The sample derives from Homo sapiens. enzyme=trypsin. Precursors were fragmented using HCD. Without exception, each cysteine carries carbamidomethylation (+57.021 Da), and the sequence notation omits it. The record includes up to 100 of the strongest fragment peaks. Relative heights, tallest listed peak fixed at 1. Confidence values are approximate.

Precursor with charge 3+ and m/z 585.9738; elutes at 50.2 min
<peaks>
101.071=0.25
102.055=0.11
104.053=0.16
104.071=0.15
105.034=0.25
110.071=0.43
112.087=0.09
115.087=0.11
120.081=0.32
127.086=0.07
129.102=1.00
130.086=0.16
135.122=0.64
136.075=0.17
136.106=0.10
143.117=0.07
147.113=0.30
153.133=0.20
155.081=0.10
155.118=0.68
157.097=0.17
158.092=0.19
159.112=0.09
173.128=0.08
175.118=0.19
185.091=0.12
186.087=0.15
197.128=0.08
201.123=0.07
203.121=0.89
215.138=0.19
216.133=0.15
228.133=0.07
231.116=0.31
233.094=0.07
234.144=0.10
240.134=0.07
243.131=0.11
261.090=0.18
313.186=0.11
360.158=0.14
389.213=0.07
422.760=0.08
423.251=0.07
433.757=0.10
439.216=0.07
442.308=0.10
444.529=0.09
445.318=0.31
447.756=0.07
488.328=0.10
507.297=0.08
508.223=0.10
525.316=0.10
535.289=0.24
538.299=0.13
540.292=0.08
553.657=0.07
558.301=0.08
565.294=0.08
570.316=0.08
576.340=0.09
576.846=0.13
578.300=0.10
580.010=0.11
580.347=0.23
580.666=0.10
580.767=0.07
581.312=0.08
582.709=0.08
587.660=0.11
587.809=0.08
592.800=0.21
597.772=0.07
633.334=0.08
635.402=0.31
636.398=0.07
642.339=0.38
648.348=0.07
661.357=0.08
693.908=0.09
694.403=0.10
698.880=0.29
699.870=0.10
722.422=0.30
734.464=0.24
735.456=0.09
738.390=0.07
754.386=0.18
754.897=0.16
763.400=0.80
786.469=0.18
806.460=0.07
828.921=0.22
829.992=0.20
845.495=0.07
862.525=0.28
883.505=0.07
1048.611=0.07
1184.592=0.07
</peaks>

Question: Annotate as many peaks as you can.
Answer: imm(E) = 102.06, imm(M) = 104.05, imm(H) = 110.07, imm(R-NH3) = 112.09, y1-H2O = 129.10, y1-NH3 = 130.09, y1 = 147.11, a2 = 203.12, y2-H2O = 216.13, b2 = 231.12, y2 = 234.14, b3 = 360.16, y9++ = 535.29, y10++ = 592.80, y11-H2O++ = 633.33, y11++ = 642.34, y12++ = 698.88, y13++ = 763.40, y14++ = 828.92, y7 = 883.51, y10 = 1184.59

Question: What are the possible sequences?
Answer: VMEIVDADEKVRHSK
Confidence in the match: 0.99

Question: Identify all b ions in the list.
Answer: b2 and b3.